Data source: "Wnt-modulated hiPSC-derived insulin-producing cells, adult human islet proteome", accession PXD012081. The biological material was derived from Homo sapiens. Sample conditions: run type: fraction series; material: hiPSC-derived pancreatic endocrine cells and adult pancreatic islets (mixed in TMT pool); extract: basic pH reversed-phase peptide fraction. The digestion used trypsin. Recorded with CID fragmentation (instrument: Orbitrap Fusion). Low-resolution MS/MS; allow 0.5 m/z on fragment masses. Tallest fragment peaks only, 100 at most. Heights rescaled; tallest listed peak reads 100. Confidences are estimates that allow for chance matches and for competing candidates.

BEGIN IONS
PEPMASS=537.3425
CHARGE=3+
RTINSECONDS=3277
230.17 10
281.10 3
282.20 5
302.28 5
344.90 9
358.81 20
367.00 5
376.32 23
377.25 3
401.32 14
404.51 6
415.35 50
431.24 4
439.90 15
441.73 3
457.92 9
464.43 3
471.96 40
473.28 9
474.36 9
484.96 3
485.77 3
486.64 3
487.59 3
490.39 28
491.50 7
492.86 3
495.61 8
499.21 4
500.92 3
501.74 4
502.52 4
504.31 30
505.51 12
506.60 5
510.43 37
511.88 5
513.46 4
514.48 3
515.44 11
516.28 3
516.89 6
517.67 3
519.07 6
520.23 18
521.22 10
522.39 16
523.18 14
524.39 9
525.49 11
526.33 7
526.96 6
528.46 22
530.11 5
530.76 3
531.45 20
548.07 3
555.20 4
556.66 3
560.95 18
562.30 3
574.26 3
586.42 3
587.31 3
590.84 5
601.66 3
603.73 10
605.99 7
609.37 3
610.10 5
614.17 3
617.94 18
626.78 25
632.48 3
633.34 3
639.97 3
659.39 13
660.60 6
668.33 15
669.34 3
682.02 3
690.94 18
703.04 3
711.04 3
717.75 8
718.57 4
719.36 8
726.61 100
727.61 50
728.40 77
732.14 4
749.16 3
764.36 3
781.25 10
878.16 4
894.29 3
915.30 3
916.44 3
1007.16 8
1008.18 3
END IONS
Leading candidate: [TMT6plex]-EK[TMT6plex]ILEYK[TMT6plex] (confidence 65%) or [TMT6plex]-EK[TMT6plex]LIEYK[TMT6plex] (confidence 30%)
I/L variants: identical fragment masses.
Neutral mass: 1609.006 Da
Peaks accounted for, assuming the first: {"415.35": "b3++", "471.96": "b4++", "626.78": "y6++", "376.32": "y1", "531.45": "p-H2O+++", "358.81": "b2++", "617.94": "b6++", "668.33": "y3", "781.25": "y4", "377.25": "y1 isotope", "669.34": "y3 isotope"}